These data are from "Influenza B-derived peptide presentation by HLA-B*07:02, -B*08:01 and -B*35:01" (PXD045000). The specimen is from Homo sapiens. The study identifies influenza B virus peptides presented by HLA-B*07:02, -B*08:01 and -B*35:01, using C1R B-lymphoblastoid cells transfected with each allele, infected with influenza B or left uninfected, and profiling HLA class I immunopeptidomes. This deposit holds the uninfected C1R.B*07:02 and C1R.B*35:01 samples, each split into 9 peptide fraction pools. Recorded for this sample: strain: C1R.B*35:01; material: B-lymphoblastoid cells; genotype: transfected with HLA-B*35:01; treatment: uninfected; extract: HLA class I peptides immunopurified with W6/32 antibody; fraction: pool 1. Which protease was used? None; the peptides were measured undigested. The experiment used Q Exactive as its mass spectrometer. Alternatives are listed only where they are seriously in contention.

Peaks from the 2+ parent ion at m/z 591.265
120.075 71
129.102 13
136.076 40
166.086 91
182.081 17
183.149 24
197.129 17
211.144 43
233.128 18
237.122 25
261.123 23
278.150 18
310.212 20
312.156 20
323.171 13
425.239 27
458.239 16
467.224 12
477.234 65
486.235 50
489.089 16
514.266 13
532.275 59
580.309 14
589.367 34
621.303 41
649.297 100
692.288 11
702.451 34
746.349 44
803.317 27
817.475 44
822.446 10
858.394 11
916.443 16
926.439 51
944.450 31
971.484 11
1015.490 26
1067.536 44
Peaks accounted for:
mz,ion
166.086,y1
803.317,b7
What it could be: {"FPEGEDQVNF": "60%"}
Looks chimeric with: YPPQYPPTAF/2 at m/z 590.79, with y2 237.122, b2 261.123, b4 486.235, y5 532.275, b5 649.297, b6 746.349, b8 944.450, b9 1015.490